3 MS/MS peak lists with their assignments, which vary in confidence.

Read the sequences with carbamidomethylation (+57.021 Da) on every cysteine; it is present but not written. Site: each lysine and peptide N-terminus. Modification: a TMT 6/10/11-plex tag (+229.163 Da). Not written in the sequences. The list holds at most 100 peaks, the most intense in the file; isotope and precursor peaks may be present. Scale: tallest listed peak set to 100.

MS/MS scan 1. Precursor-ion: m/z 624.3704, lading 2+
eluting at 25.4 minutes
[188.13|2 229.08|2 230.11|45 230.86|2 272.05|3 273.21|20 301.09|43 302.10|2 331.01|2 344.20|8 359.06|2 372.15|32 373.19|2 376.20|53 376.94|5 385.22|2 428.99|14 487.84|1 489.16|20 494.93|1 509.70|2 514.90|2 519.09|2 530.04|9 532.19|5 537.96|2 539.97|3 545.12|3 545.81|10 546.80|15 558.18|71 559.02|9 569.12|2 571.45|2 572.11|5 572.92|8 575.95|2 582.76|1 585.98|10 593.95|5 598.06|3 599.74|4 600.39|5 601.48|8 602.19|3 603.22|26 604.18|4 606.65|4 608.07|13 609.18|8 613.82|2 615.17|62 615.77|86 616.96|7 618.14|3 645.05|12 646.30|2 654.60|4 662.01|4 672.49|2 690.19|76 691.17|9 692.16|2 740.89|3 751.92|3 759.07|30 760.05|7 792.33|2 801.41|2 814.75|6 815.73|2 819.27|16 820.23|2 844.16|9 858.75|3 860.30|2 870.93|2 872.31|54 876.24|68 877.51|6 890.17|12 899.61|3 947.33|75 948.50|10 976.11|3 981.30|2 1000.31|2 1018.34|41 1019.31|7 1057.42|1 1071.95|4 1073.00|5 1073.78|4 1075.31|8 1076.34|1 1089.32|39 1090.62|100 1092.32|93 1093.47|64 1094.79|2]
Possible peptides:
1. AAGESNLK, probability 90%
Source protein: Aldehyde dehydrogenase X, mitochondrial (Aldh1b1, Q9CZS1); Protein positions: 275-282; Neutral mass: 1246.726 Da
Annotation: 376.20 = y1; 489.16 = y2; 603.22 = y3; 690.19 = y4; 819.27 = y5; 876.24 = y6; 947.33 = y7; 301.09 = b1; 372.15 = b2; 428.99 = b3; 558.18 = b4; 645.05 = b5; 759.07 = b6; 872.31 = b7; 539.97 = b4-H2O; 273.21 = a1; 344.20 = a2; 530.04 = a4; 615.17 = precursor-H2O(2+); 373.19 = b2 M+1; 559.02 = b4 M+1; 604.18 = y3 M+1; 691.17 = y4 M+1; 760.05 = b6 M+1; 820.23 = y5 M+1; 948.50 = y7 M+1

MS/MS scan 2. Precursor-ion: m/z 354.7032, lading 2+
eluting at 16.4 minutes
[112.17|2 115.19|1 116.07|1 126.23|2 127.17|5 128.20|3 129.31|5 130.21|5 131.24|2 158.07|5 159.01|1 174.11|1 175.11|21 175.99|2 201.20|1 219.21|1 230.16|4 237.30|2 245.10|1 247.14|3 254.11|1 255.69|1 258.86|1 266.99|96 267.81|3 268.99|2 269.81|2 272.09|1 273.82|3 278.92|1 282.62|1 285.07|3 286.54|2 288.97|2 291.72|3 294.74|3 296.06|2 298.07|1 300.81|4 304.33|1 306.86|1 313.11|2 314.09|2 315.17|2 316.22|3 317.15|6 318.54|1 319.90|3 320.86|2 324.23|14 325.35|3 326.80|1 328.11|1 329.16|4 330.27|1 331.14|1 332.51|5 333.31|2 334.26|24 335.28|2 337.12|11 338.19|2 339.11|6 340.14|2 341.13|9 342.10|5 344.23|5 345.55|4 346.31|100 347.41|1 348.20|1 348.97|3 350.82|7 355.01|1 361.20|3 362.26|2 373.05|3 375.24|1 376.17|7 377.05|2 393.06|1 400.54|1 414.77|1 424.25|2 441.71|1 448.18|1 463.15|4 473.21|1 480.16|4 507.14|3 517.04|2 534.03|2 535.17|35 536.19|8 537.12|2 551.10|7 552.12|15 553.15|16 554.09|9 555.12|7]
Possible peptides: unidentified
Neutral mass: 707.392 Da

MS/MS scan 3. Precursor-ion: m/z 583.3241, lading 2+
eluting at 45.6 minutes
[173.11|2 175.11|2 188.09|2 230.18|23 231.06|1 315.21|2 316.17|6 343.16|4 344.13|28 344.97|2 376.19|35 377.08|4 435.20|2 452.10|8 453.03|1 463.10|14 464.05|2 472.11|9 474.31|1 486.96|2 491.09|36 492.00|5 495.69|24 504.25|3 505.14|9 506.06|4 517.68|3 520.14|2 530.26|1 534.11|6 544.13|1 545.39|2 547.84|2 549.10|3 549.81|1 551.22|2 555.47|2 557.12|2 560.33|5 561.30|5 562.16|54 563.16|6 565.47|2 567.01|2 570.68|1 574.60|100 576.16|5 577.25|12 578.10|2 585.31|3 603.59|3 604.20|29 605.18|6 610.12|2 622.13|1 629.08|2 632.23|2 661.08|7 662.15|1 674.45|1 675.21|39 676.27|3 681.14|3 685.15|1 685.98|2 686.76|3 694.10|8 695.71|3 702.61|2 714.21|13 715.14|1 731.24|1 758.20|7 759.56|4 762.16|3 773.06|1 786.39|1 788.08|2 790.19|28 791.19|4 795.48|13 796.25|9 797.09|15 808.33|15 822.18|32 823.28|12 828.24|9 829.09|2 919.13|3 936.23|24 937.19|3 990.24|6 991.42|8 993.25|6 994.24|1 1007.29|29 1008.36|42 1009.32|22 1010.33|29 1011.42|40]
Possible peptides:
1. IELENYR, probability 30%
Neutral mass: 1164.634 Da
Annotation: 452.10 = y3; 343.16 = b1; 472.11 = b2; 714.21 = b4; 828.24 = b5; 991.42 = b6; 574.60 = precursor-H2O(2+); 453.03 = y3 M+1; 715.14 = b4 M+1; 829.09 = b5 M+1

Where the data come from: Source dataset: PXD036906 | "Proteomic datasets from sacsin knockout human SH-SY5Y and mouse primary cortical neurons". The sample under study is from Mus musculus. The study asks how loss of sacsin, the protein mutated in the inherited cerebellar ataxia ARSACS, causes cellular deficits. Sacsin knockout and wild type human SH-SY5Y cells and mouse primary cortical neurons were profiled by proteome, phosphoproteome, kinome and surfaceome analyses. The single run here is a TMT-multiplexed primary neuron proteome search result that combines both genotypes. Enzyme used for proteolysis: trypsin. Fragmentation | CID. Fragment m/z values are accurate only to about 0.5.